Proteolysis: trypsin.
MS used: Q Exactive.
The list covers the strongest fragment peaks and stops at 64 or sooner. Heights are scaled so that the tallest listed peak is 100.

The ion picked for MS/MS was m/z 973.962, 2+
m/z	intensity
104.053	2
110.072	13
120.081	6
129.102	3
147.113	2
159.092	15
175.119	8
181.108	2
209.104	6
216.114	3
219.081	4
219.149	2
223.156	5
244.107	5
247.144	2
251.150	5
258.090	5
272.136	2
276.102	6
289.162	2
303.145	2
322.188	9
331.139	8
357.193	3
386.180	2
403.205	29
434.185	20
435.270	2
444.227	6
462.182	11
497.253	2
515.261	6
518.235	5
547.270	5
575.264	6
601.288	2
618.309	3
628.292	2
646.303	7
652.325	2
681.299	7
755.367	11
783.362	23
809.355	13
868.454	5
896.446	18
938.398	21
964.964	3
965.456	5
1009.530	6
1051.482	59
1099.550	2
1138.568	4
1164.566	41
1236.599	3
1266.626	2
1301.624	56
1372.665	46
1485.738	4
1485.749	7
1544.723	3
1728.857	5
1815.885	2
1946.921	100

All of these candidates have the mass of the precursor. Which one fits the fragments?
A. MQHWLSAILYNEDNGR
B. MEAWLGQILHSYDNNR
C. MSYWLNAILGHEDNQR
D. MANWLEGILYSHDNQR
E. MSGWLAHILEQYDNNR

E; MSGWLAHILEQYDNNR. b and y ions matched to peaks: 5 for A, 8 for B, 6 for C, 2 for D and 25 for E.

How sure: 99%
Annotated peaks: {"imm(M)": 104.053, "imm(H)": 110.072, "imm(W)": 159.092, "y1": 175.119, "internal-AH-CO": 181.108, "internal-AH": 209.104, "internal-GW-CO": 216.114, "b2": 219.081, "internal-HI-CO": 223.156, "internal-GW": 244.107, "internal-HI": 251.150, "b3-H2O": 258.090, "y2-NH3": 272.136, "b3": 276.102, "y2": 289.162, "internal-LAH": 322.188, "internal-SGW": 331.139, "internal-GWL": 357.193, "y3-NH3": 386.180, "y3": 403.205, "a4": 434.185, "internal-LAHI": 435.270, "internal-SGWL": 444.227, "b4": 462.182, "y4": 518.235, "a5": 547.270, "b5": 575.264, "a6": 618.309, "b6-H2O": 628.292, "b6": 646.303, "y5": 681.299, "a7": 755.367, "b7": 783.362, "y6": 809.355, "a8": 868.454, "b8": 896.446, "y7": 938.398, "p-H2O^2+": 964.964, "p-NH3^2+": 965.456, "b9": 1009.530, "y8": 1051.482, "b10": 1138.568, "y9": 1164.566, "b11": 1266.626, "y10": 1301.624, "y11": 1372.665, "y12": 1485.749, "b13": 1544.723, "y14": 1728.857, "y15": 1815.885, "p": 1946.921}